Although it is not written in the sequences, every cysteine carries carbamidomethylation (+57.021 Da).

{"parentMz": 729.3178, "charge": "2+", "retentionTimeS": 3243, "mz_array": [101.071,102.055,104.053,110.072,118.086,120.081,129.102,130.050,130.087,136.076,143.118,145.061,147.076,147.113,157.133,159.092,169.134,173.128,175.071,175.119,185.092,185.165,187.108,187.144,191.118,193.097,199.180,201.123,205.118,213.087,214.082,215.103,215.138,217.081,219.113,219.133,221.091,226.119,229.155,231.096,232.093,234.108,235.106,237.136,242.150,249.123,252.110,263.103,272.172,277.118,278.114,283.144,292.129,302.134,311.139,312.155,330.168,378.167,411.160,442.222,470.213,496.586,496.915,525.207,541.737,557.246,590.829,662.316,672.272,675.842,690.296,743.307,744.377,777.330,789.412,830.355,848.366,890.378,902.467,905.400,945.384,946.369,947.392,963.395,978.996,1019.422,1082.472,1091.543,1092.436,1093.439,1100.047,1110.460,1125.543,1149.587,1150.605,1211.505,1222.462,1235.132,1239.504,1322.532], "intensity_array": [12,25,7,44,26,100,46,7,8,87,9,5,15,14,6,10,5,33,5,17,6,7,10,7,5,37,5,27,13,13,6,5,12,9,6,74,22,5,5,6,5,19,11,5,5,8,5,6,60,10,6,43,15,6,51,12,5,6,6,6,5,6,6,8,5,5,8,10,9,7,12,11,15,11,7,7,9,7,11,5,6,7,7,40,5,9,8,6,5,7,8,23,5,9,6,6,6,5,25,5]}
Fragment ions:
y1 +V	118.086
y2 +T	219.133
y8	905.400
b2 +GY	221.091
b3 +A	292.129
b6 +FNH	690.296
b7 +S	777.330
b8 +A	848.366
b9 +D	963.395
b10 +F	1110.460
b11 +E	1239.504
y2-H2O	201.123
y3-H2O	330.168
b8-H2O	830.355
b9-H2O	945.384
b9-NH3	946.369
b10-NH3	1093.439
b12-H2O	1322.532
a2	193.097
a10	1082.472
a11	1211.505
internal AF-CO	191.118
internal ET-H2O	213.087
internal AF	219.113
internal ET	231.096
internal YA	235.106
internal FE-CO	249.123
internal NH	252.110
internal DF	263.103
internal FE	277.118
internal FET	378.167
internal HSAD	411.160
internal AFNH	470.213
imm E	102.055
imm H	110.072
imm F	120.081
imm Y	136.076
Putative IDs:
1. GYAFNHSADFETV (almost certain)
PTMs: none; From protein: Actin-related protein 2 (ACTR2, P61160); Location: 201-213; Observed mass: 1456.621 Da

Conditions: The sample originates from Homo sapiens. Experimental condition: material: healthy skin; clinical group: healthy volunteer. Cleavage enzyme: trypsin. Instrument: Q Exactive, HCD.